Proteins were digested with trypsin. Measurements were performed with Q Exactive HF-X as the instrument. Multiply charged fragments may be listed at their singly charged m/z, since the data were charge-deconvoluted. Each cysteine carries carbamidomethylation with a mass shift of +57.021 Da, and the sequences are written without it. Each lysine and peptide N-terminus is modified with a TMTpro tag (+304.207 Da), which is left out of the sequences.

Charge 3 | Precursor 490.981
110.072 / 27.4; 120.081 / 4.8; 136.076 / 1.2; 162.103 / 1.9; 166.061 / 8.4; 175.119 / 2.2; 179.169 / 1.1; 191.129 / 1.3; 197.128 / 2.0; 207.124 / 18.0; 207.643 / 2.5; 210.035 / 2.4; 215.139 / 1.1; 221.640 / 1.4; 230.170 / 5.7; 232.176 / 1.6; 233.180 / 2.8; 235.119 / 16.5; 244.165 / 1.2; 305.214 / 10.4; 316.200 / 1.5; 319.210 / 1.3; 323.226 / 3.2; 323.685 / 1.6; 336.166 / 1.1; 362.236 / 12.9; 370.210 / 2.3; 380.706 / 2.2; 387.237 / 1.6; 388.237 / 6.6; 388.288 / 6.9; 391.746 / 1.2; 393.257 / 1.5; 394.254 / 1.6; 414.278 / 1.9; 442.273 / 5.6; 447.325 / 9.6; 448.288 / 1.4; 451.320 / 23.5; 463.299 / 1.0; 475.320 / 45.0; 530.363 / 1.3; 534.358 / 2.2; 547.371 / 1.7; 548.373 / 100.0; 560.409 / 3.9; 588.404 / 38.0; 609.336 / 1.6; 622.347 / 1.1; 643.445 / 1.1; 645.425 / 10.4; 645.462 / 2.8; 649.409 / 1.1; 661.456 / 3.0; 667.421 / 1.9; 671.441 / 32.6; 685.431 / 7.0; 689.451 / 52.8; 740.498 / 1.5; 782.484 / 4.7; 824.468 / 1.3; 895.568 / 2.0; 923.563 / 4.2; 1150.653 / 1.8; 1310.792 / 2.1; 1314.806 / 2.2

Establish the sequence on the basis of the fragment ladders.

The neutral mass is 1469.921 Da for the 3+ precursor at m/z 490.981.

y series | from C-terminus | start H2O + H+ (19.018):
y1 451.320: +432.302 = K(+304.21)
y2 548.373: +97.053 = P
y3 685.431: +137.058 = H
y4 782.484: +97.053 = P
From the last y ion to the whole peptide (MH+): 688.44 = an unresolved gap

b series from the N-terminal end, starting value H+ (1.007):
b1 362.236: +361.229 = G with the terminal +304.21
b2 475.320: +113.084 = L/I
b3 588.404: +113.084 = L/I
b4 689.451: +101.047 = T
b6 923.563: +234.112 = a gap (could be A + Y, or F + S, or H + P, in either order)
Last b -> MH+ - H2O (whole peptide): 529.35 = a gap (could be K(+304.21) + P, in either order)

Matched peptide: GIITPHPK. Calculated mass: 1469.922 Da. Note that the steps do not separate L from I.

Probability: 99%
Annotation:
H immonium	110.072
int. IT-H2O	197.128
int. PH-CO	207.124
int. IT	215.139
int. PH	235.119
whole tag	305.214
int. TPH	336.166
b1	362.236
y4 2+	391.746
y5 2+	442.273
a2	447.325
y1	451.320
b2	475.320
y2-H2O	530.363
y2	548.373
a3	560.409
b3	588.404
a4	661.456
y3-H2O	667.421
b4-H2O	671.441
y3	685.431
b4	689.451
y4	782.484
a6	895.568
b6	923.563